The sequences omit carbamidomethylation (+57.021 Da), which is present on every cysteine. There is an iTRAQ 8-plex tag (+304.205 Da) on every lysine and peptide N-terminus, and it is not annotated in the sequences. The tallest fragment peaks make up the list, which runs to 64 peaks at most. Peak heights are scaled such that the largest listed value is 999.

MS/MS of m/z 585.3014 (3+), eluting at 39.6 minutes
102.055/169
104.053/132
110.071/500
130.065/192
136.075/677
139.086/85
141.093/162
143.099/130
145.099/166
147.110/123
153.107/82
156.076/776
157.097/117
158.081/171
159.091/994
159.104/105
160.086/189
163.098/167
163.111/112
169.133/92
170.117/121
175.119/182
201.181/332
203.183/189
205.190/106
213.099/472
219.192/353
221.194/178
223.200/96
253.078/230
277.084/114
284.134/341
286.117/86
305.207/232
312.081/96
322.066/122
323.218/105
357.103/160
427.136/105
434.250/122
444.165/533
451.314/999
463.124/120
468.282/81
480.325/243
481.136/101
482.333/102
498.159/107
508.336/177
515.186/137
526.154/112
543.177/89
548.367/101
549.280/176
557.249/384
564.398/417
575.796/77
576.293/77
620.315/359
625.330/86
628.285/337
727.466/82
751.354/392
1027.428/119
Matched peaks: 451.314 = y1; 564.398 = y2; 727.466 = y3; 434.250 = b1; 549.280 = b2; 620.315 = b3; 751.354 = b4; 1027.428 = b6; 102.055 = imm E; 104.053 = imm M; 136.075 = imm Y
First choice: EDAMM[+15.9949]EYLK [firm, 98%]
Modified residues: oxidation on M5; Molecular formula: C62[13C]14H124N16[15N]2O24S2; Calculated monoisotopic mass: 1752.8888 Da; Precursor error: -3.6 ppm; Explained intensity: 26%; Backbone bonds with an ion: 7 of 8; Source protein: Moesin/ezrin/radixin homolog 1 (C7M84_016573, A0A3R7PAT7); Location: 284-292; Taxon: Penaeus vannamei; Precursor neutral mass: 1752.882 Da; Order not fixed by the main ion series: M5-E6

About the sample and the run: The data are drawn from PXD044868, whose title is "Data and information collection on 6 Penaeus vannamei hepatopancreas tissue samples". The sample derives from Penaeus vannamei. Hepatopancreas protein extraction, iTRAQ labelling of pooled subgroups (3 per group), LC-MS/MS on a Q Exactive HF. Conditions of this sample: material: hepatopancreas; treatment: white spot syndrome virus infection; time: 12 h post infection. Cleavage enzyme: trypsin. Mass spectrometer used: Q Exactive HF.